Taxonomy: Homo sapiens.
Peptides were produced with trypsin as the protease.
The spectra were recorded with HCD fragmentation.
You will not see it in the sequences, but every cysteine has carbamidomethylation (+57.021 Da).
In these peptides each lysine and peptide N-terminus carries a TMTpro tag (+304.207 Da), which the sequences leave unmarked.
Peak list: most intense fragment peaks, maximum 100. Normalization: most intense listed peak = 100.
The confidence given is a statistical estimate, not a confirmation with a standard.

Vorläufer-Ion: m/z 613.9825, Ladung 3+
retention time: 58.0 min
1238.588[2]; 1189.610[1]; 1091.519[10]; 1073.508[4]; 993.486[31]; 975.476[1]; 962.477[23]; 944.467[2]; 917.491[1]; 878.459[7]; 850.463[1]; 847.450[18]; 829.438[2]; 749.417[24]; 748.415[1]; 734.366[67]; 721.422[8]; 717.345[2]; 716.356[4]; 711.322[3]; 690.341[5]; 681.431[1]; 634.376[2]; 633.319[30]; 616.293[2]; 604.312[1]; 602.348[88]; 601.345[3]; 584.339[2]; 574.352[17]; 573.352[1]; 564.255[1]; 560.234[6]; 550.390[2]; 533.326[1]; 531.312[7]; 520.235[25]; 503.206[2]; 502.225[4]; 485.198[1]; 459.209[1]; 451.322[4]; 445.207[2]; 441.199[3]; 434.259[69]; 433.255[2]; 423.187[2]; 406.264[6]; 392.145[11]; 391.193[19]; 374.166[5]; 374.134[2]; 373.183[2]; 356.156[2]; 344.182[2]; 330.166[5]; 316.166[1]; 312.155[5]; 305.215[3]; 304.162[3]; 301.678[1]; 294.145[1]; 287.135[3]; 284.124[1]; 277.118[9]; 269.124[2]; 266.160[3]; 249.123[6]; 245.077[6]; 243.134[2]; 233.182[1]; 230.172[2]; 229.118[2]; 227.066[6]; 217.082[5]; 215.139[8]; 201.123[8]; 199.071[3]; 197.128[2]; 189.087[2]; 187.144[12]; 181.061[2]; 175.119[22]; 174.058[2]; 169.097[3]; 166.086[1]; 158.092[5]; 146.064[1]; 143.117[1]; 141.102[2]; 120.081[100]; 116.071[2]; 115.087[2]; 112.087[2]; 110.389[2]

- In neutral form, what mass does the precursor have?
  1838.926 Da, obtained as 3 × (m/z − 1.00728).

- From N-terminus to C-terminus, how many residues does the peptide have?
  The peptide has 13 residues.

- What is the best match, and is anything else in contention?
  * EPAFEDITLESER: 99%

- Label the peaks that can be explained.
  112.087 (immonium R-NH3); 120.081 (immonium F); 141.102 (internal-PA-CO); 158.092 (y1-NH3); 169.097 (internal-PA); 175.119 (y1); 187.144 (internal-IT-CO); 189.087 (internal-ES-CO); 197.128 (internal-IT-H2O); 199.071 (internal-ES-H2O); 201.123 (internal-DI-CO); 215.139 (internal-IT); 217.082 (internal-ES); 227.066 (internal-ED-H2O); 229.118 (internal-DI); 243.134 (internal-LE); 245.077 (internal-ED); 249.123 (internal-FE-CO); 277.118 (internal-FE); 287.135 (y2-NH3); 304.162 (y2); 305.215 (cleaved tag); 312.155 (internal-DIT-H2O); 316.166 (internal-PAF); 330.166 (internal-DIT); 344.182 (internal-TLE); 373.183 (y3-H2O); 374.134 (internal-FED-H2O); 374.166 (y3-NH3); 391.193 (y3); 392.145 (internal-FED); 406.264 (a1); 434.259 (b1); 445.207 (internal-PAFE); 459.209 (internal-EDIT); 502.225 (y4-H2O); 503.206 (y4-NH3); 520.235 (y4); 531.312 (b2); 560.234 (internal-PAFED); 574.352 (a3); 584.339 (b3-H2O); 602.348 (b3); 616.293 (y5-NH3); 633.319 (y5); 716.356 (y6-H2O); 717.345 (y6-NH3); 721.422 (a4); 734.366 (y6); 749.417 (b4); 829.438 (y7-H2O); 847.450 (y7); 850.463 (a5); 878.459 (b5); 944.467 (y8-H2O); 962.477 (y8); 975.476 (b6-H2O); 993.486 (b6); 1073.508 (y9-H2O); 1091.519 (y9); 1189.610 (b8-H2O); 1238.588 (y10)

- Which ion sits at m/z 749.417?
  Peak at m/z 749.417, assigned b4: the first 4 residues (EPAF), charge 1+.